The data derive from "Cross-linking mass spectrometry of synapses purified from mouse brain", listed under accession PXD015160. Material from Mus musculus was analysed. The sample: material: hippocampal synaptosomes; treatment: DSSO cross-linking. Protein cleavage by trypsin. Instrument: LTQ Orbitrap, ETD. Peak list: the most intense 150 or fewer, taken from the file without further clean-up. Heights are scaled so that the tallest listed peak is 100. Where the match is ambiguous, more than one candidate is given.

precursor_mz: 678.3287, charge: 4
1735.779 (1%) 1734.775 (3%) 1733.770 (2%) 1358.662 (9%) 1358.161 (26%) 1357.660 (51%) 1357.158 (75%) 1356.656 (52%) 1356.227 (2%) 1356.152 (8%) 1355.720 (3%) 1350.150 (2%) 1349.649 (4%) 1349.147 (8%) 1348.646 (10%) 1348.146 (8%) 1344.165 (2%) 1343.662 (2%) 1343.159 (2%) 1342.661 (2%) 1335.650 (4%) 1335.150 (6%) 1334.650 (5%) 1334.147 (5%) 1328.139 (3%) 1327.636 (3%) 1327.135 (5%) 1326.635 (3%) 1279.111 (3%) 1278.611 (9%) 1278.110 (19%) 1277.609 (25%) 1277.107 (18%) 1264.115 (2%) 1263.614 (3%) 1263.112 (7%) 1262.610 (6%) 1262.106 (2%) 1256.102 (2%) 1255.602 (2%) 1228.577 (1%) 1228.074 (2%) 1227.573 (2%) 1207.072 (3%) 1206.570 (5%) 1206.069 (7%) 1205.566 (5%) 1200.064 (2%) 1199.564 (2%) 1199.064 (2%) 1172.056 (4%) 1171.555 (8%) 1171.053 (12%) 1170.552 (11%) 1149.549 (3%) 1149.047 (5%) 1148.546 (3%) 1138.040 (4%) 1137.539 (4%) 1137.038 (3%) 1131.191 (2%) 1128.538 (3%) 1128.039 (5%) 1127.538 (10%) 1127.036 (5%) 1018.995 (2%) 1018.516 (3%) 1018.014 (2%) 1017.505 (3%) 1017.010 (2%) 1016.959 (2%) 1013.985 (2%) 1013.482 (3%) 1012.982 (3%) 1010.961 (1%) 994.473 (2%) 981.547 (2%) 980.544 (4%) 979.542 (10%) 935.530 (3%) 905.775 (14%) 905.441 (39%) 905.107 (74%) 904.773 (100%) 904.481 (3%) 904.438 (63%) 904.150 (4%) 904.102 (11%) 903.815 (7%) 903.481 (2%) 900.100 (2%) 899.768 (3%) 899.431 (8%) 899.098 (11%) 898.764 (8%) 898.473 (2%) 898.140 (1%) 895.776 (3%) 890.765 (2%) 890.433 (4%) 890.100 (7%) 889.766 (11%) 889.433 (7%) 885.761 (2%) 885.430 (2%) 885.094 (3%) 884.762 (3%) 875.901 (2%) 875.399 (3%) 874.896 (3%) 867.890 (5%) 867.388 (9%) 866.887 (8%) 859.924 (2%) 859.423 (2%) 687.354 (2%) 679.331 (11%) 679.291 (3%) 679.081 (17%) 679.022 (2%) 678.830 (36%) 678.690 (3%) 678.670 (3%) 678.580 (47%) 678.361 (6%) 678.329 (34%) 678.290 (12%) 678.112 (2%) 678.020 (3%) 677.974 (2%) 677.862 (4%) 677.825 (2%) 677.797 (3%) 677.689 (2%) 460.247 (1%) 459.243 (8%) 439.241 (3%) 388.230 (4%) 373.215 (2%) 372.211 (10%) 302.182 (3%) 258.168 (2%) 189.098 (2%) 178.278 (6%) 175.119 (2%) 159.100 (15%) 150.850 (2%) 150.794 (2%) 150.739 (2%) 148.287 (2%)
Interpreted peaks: y1 (175.119); y4 (388.230); z1 (159.100); z2 (258.168); z4 (372.211); z5 (459.243); z7 (687.354); z10 (994.473); z16++ (866.887); z21++ (1137.038); z22++ (1205.566); z23++ (1262.106); c2 (189.098); c3 (302.182); c4 (439.241); c9 (979.542); c15++ (859.423); c18++ (1012.982); c20++ (1127.036); c21++ (1170.552); c22++ (1199.064); c23++ (1227.573); c24++ (1277.107); z16+H (1733.770); precursor++++ (678.329); precursor+++ (904.102); z4 isotope (373.215); z5 isotope (460.247); precursor++++ isotope (678.580); precursor++++ 2nd isotope (678.830); precursor++++ 3rd isotope (679.081); c15++ isotope (859.924); z16++ isotope (867.388); z16++ 2nd isotope (867.890); c9 isotope (980.544); c9 2nd isotope (981.547); c18++ isotope (1013.482); c18++ 2nd isotope (1013.985); c20++ isotope (1127.538); c20++ 2nd isotope (1128.039); c20++ 3rd isotope (1128.538); z21++ isotope (1137.539); z21++ 2nd isotope (1138.040); c21++ isotope (1171.053); c21++ 2nd isotope (1171.555); c21++ 3rd isotope (1172.056); c22++ isotope (1199.564); c22++ 2nd isotope (1200.064); z22++ isotope (1206.069); z22++ 2nd isotope (1206.570); z22++ 3rd isotope (1207.072); c23++ isotope (1228.074); c23++ 2nd isotope (1228.577); c24++ isotope (1277.609); c24++ 2nd isotope (1278.110); c24++ 3rd isotope (1278.611); z16+H isotope (1734.775); z16+H 2nd isotope (1735.779)
Peptide matches:
  NGLHRPVSTDFAQYNSYGDISGGVR: 99%
Mods: none | Calculated mass: 2709.2895 Da | Intensity explained: 35% | Cleavages seen: 11 of 24 | From protein: Actin-binding LIM protein 1 (Ablim1, Q8K4G5) | Taxon: Mus musculus | Stretches of unproven order: N1-G2, R5-T9, D10-N15, S16-G18, D19-I20